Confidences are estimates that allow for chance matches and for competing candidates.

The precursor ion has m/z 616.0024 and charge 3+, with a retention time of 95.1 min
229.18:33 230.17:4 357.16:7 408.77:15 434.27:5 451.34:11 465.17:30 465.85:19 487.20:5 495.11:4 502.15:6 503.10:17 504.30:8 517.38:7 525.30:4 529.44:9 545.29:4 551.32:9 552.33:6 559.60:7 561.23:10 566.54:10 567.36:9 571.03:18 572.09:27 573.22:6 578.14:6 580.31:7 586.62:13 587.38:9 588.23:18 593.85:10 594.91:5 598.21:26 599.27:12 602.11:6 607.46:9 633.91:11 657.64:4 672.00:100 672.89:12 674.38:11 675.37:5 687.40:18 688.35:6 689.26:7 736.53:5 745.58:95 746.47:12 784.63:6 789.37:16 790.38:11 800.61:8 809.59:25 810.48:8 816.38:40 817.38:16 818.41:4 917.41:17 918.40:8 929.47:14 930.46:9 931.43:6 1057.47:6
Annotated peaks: [(229.18, "y(2) +PL"), (357.16, "y(3) +Q"), (674.38, "y(6) +GLF"), (789.37, "y(7) +D"), (917.41, "y(8) +Q"), (434.27, "b(1) +(+304.21)-E"), (588.23, "b(3) +GP"), (687.40, "b(4) +V"), (816.38, "b(5) +E"), (929.47, "b(6) +I"), (1057.47, "b(7) +Q"), (529.44, "b(7) 2+"), (586.62, "b(8) 2+ +D"), (672.00, "b(10) 2+ +GL"), (745.58, "b(11) 2+ +F"), (809.59, "b(12) 2+ +Q"), (487.20, "y(4)-NH3"), (736.53, "b(11)-H2O 2+"), (675.37, "y(6) M+1"), (688.35, "b(4) M+1"), (790.38, "y(7) M+1"), (817.38, "b(5) M+1"), (918.40, "y(8) M+1"), (930.46, "b(6) M+1")]
Peptide matches:
1) (+304.21)-EGPVEIQDGLFQPL (prob. 0.99)
PTMs: a TMTpro tag on the N-terminus
Theoretical neutral mass: 1844.9845 Da
Explained intensity: 55%
Backbone bonds with an ion: 10 of 13
Protein match: Rhodopsin kinase GRK1 (GRK1, Q15835)
Residues: 136-149
Species: Homo sapiens
Observed mass: 1844.985 Da
Order not shown by the fragments: G2-P3, G9-L10, P13-L14

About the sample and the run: Sample species: Homo sapiens. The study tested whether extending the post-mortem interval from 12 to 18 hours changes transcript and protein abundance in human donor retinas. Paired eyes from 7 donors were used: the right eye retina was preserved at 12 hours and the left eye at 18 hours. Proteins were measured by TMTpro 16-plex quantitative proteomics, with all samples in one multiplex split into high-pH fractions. Sample conditions: material: retina (macular punch inferior to fovea); mixed in multiplex: post-mortem interval 12 h and 18 h, 7 donors; fraction: high pH fraction 21% acetonitrile. The digestion used trypsin. Instrument and fragmentation method: Orbitrap Eclipse, CID. Fragment m/z values are accurate only to about 0.5.